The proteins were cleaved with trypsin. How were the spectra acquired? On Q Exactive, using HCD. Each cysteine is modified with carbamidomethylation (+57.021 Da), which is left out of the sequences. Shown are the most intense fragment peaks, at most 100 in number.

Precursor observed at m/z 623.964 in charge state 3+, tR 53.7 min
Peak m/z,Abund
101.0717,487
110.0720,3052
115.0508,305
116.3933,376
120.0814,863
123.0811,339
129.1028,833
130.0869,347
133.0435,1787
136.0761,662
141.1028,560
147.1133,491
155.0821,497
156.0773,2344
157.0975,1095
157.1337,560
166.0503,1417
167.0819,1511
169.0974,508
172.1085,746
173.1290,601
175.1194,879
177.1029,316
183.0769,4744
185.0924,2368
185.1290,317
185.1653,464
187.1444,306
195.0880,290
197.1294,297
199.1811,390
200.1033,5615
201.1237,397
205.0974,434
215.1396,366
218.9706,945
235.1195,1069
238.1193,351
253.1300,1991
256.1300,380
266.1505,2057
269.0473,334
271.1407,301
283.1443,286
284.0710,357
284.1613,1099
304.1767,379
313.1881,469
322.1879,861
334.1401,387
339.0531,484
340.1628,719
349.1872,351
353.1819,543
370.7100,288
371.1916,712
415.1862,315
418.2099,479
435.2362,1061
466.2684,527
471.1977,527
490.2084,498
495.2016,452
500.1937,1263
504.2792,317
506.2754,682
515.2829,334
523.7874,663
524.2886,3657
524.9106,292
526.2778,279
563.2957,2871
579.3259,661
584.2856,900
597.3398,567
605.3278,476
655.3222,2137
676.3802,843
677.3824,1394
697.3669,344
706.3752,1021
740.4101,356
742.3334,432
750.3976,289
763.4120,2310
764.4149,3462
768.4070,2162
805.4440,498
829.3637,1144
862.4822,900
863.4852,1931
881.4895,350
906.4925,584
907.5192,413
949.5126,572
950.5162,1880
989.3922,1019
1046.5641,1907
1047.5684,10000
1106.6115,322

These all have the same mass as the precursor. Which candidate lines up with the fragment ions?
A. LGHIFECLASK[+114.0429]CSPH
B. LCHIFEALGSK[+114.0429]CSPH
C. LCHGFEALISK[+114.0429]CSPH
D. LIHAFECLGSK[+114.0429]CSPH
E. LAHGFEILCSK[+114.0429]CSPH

Pick E, LAHGFEILCSK[+114.0429]CSPH. Count of matched b and y ions: 9 for A, 7 for B, 7 for C, 7 for D and 15 for E.

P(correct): 99%
Annotated peaks: {"y(1) +H": 156.0773, "y(2) +P": 253.1300, "y(3) +S": 340.1628, "y(4) +C": 500.1937, "y(5) +K[+114.0429]": 742.3334, "y(6) +S": 829.3637, "y(6)^2+": 415.1862, "y(7) +C": 989.3922, "y(7)^2+": 495.2016, "b(2) +LA": 185.1290, "b(3) +H": 322.1879, "b(5) +GF": 526.2778, "b(6) +E": 655.3222, "b(7) +I": 768.4070, "b(8) +L": 881.4895, "y(2)-H2O": 235.1195, "b(3)-H2O": 304.1767, "b(7)-H2O": 750.3976, "b(8)-H2O": 863.4852, "a(2)": 157.1337, "a(7)": 740.4101, "internal GFE": 334.1401, "internal HGFE": 471.1977, "internal CSK[+114.0429]": 490.2084, "H immonium": 110.0720, "F immonium": 120.0814, "C(cam) immonium": 133.0435}